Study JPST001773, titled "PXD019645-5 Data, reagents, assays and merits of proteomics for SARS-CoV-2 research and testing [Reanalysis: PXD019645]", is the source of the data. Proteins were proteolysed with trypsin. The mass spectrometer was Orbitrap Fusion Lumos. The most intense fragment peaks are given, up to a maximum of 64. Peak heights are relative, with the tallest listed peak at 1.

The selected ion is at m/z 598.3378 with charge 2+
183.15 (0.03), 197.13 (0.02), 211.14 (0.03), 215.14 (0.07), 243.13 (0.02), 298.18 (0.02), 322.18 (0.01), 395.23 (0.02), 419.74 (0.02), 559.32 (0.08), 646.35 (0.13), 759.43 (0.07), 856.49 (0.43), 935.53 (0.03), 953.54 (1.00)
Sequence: ELPPLSPSLSR, near certain, 99%
Modifications: none; Elemental formula: C53H90N14O17; Monoisotopic mass: 1194.6608 Da; Cleavages seen: 5 of 10; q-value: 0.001; Measured neutral mass: 1194.661 Da; Order taken from the database: E1-L2, P7-R11
Peak identities:
183.15 (0.03) internal LP-CO, 197.13 (0.02) none, 211.14 (0.03) internal LP, 215.14 (0.07) a2+, 243.13 (0.02) b2+, 298.18 (0.02) internal PLS, 322.18 (0.01) b3-H2O+, 395.23 (0.02) internal PPLS, 419.74 (0.02) y8-H2O++, 559.32 (0.08) y5+, 646.35 (0.13) y6+, 759.43 (0.07) y7+, 856.49 (0.43) y8+, 935.53 (0.03) y9-H2O+, 953.54 (1.00) y9+